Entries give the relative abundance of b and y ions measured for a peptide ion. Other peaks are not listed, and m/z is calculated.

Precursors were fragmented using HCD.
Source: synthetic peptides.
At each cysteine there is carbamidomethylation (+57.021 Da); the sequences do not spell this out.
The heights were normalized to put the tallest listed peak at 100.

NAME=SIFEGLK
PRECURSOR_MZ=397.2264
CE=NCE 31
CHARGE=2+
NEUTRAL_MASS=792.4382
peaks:
(147.113 12) y1 / (201.123 12) b2 /
(260.197 5) y2 / (297.168 1) y5++ /
(317.218 30) y3 / (353.710 1) y6++ /
(446.261 12) y4 / (593.329 100) y5 /
(706.413 3) y6

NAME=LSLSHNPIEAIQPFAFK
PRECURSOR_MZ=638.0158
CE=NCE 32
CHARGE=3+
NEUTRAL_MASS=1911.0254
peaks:
(147.113 8) y1 / (183.113 1) y3++ /
(201.123 16) b2 / (294.181 15) y2 /
(305.173 3) y5++ / (326.674 13) b6++ /
(365.218 13) y3 / (375.201 9) b7++ /
(431.743 5) b8++ / (496.264 11) b9++ /
(512.287 8) y4 / (531.783 8) b10++ /
(538.298 5) b5 / (609.340 100) y5 /
(652.341 59) b6 / (652.354 59) b12++ /
(737.398 18) y6 / (749.394 14) b7 /
(756.404 2) y13++ / (850.482 15) y7 /
(856.462 3) y15++ / (862.478 10) b8 /
(899.978 4) y16++ / (921.519 20) y8 /
(991.521 14) b9 / (1050.562 46) y9 /
(1062.558 25) b10 / (1175.642 6) b11 /
(1260.699 8) y11

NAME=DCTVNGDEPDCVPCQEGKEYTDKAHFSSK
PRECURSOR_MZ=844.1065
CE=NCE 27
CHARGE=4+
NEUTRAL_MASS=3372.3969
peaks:
(147.113 5) y1 / (234.145 5) y2 /
(276.065 40) b2 / (321.177 6) y3 /
(377.113 31) b3 / (402.722 3) y7++ /
(468.245 7) y4 / (476.181 11) b4 /
(590.224 7) b5 / (592.291 4) y10++ /
(605.304 6) y5 / (671.311 31) y17+++ /
(676.341 6) y6 / (704.334 4) y18+++ /
(749.370 6) y13++ / (762.272 4) b7 /
(804.436 8) y7 / (813.892 4) y14++ /
(828.370 38) y21+++ / (871.385 5) y22+++ /
(877.921 5) y15++ / (891.315 6) b8 /
(919.463 4) y8 / (928.734 13) y24+++ /
(957.936 6) y16++ / (966.748 20) y25+++ /
(999.771 4) y26+++ / (1006.463 100) y17++ /
(1020.511 4) y9 / (1055.997 6) y18++ /
(1136.012 7) y19++ / (1242.052 32) y21++ /
(1306.573 4) y22++ / (1312.617 3) y11

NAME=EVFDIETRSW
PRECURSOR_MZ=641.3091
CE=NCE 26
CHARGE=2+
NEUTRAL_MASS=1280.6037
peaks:
(205.097 8) y1 / (229.118 38) b2 /
(292.129 12) y2 / (376.187 8) b3 /
(396.206 4) y6++ / (448.230 12) y3 /
(453.719 1) y7++ / (491.214 16) b4 /
(495.748 1) b8++ / (527.254 25) y8++ /
(539.264 1) b9++ / (549.278 39) y4 /
(576.788 1) y9++ / (604.298 6) b5 /
(678.321 100) y5 / (733.340 2) b6 /
(791.405 45) y6 / (834.388 1) b7 /
(906.432 54) y7 / (990.489 8) b8 /
(1053.500 79) y8 / (1077.521 6) b9 /
(1152.568 1) y9

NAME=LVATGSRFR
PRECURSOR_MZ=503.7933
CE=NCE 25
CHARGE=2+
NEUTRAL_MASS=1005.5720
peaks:
(175.119 56) y1 / (213.160 100) b2 /
(284.197 24) b3 / (311.675 6) y5++ /
(322.187 17) y2 / (362.198 15) y6++ /
(385.245 8) b4 / (397.717 72) y7++ /
(447.251 55) y8++ / (622.342 24) y5 /
(685.399 18) b7 / (723.390 22) y6 /
(794.427 76) y7 / (832.468 27) b8 /
(893.495 4) y8

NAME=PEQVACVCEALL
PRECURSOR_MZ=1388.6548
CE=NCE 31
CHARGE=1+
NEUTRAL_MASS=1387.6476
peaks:
(227.103 15) b2 / (355.161 100) b3 /
(454.230 58) b4 / (525.267 43) b5 /
(685.297 43) b6 / (784.366 26) b7 /
(944.396 15) b8 / (1073.439 19) b9 /
(1144.476 28) b10